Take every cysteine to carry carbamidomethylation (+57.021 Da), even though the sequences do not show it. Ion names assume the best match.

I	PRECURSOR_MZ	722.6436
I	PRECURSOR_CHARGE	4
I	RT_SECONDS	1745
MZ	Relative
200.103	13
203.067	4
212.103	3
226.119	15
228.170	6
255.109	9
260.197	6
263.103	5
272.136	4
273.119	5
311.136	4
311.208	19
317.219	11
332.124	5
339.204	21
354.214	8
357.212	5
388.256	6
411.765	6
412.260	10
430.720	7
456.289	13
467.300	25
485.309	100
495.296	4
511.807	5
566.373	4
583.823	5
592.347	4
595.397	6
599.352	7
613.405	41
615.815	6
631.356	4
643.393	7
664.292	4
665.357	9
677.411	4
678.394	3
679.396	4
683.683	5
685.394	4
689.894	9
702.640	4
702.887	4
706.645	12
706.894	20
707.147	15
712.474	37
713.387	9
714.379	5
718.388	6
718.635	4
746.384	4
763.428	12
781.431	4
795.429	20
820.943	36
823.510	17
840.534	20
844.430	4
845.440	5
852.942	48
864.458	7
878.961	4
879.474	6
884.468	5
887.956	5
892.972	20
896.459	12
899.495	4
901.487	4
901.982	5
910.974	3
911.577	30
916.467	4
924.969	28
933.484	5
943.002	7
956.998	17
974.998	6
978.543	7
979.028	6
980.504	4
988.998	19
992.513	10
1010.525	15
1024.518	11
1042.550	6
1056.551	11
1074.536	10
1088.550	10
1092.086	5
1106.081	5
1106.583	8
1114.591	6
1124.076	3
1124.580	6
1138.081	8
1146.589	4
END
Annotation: y2 at 260.197 | y3 at 317.219 | y4 at 388.256 | y5 at 485.309 | y6 at 613.405 | y7 at 712.474 | y8 at 840.534 | y9 at 911.577 | y9(2+) at 456.289 | y12(2+) at 592.347 | b2 at 272.136 | b5 at 599.352 | b7(2+) at 430.720 | b9 at 1074.536 | b10(2+) at 615.815 | b11(2+) at 665.357 | b13(2+) at 795.429 | b14(2+) at 852.942 | b15(2+) at 896.459 | b16(2+) at 924.969 | b17(2+) at 988.998 | b18(2+) at 1024.518 | b19(2+) at 1088.550 | b20(2+) at 1138.081 | y8-NH3 at 823.510 | y8-NH3(2+) at 412.260 | y10-NH3(2+) at 511.807 | b2-NH3 at 255.109 | b9-CH4SO at 1010.525 | b14-NH3(2+) at 844.430 | prec-CH4SO(4+) at 706.645 | prec-NH3(4+) at 718.388 | int. QA at 200.103 | int. DS at 203.067 | int. PAG at 226.119 | int. VK at 228.170 | int. FD at 263.103 | int. SGQ at 273.119 | int. PAGL at 339.204 | int. KPAG at 354.214 | prec-CH4SO(4+) iso1 at 706.894 | prec-CH4SO(4+) iso2 at 707.147 | prec-NH3(4+) iso1 at 718.635
Peptide: DRLTINM[+15.9949]VDRVLFDSGQAQVKPAGLK (0.99)
Elemental formula: C125H211N37O39S | Precursor mass error: +2.3 ppm | Taxon: Nitrospira moscoviensis

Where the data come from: In terms of species, the sample is from Nitrospira moscoviensis. Sample conditions: strain: M-1; genome: NZ_CP011801.1; material: cells; medium: NOB mineral salts medium with nitrite; setting: membrane bioreactor, steady state; extract: membrane protein fraction (DDM solubilised). The protein sample was treated with trypsin for digestion. The spectra were recorded on Q Exactive.